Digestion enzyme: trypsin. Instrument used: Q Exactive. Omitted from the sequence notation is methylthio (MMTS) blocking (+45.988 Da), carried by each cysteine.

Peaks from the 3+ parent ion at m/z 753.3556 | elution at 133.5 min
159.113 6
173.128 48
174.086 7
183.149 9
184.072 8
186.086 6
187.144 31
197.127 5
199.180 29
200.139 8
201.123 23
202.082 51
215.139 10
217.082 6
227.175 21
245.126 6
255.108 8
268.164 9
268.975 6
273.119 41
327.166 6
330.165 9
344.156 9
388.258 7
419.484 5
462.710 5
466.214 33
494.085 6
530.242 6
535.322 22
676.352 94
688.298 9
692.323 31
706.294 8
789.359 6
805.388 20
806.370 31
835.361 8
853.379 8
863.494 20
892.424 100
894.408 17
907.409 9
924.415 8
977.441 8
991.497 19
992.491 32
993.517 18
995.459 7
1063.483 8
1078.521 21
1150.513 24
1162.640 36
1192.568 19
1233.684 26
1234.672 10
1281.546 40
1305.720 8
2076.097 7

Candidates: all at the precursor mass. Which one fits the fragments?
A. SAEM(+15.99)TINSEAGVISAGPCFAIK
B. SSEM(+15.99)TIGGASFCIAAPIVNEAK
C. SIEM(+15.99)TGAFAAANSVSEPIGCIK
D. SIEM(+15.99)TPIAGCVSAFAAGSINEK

C, peptide SIEM(+15.99)TGAFAAANSVSEPIGCIK.

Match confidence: very strong, 99%
Explained peaks:
173.128 a2
174.086 NS-CO internal
184.072 NS-H2O internal
186.086 AN internal
201.123 b2
202.082 NS internal
217.082 SE internal
255.108 ANS-H2O internal
268.164 PIG internal
273.119 ANS internal
330.165 b3
344.156 AANS internal
466.214 y4
530.242 PIGCI internal
676.352 y6
688.298 b7-H2O
706.294 b7
805.388 y7
835.361 b8-H2O
853.379 b8
892.424 y8
924.415 b9
977.441 b10-H2O
991.497 y9
995.459 b10
1078.521 y10
1192.568 y11